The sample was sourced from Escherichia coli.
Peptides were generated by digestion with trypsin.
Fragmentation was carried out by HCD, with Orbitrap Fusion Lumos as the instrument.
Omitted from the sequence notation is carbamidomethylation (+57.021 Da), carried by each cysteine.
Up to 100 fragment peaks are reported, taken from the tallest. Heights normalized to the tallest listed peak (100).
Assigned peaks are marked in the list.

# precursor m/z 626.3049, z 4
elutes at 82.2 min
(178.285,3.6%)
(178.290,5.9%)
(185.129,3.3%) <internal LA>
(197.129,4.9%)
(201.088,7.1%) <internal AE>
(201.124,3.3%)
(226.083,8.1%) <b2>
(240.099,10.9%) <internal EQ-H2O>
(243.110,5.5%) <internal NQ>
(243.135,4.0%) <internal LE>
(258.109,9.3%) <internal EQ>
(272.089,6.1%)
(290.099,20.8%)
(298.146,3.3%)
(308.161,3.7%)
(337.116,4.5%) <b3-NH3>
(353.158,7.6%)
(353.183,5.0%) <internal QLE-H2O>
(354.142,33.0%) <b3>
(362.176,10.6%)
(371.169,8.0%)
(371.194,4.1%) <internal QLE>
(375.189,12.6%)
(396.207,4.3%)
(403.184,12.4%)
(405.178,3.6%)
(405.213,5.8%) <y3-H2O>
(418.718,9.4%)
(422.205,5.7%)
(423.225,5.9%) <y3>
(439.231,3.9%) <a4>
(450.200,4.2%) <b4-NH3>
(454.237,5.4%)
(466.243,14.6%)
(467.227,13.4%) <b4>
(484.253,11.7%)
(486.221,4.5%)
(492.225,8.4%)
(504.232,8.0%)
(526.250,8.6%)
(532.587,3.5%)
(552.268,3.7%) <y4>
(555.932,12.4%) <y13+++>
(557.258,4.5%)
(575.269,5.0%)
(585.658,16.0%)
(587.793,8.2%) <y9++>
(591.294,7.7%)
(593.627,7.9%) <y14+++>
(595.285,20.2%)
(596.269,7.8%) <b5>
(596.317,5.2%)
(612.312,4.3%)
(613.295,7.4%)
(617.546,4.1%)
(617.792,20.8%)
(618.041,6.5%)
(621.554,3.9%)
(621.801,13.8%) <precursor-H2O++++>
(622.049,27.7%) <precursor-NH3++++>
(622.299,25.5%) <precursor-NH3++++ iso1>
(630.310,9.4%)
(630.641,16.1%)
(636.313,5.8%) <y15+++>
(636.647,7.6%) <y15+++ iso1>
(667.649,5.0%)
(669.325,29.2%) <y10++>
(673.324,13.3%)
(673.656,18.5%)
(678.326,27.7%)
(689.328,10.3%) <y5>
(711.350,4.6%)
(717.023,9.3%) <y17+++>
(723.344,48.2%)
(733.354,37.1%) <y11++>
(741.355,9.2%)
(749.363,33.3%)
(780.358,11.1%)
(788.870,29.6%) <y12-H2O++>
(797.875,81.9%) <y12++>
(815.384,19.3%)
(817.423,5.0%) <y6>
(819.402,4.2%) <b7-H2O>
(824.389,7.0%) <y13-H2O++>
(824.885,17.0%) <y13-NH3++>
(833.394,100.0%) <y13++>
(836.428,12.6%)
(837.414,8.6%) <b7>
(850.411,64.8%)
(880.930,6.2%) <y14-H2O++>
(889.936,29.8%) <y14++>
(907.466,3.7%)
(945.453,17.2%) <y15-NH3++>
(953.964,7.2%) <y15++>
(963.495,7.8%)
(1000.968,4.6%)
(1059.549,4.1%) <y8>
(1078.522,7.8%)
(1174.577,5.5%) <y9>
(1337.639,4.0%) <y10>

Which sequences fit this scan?
[Gln->pyro-Glu]-QNQLEQLAEQYDELKHEFEK (0.99)

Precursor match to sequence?
Theoretical m/z = 626.3000, thus error = +7.8 ppm.

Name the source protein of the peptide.
DNA-directed RNA polymerase subunit beta (rpoB, P0A8V4), residues 1008 to 1027.

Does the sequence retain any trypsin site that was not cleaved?
1 altogether: after K15.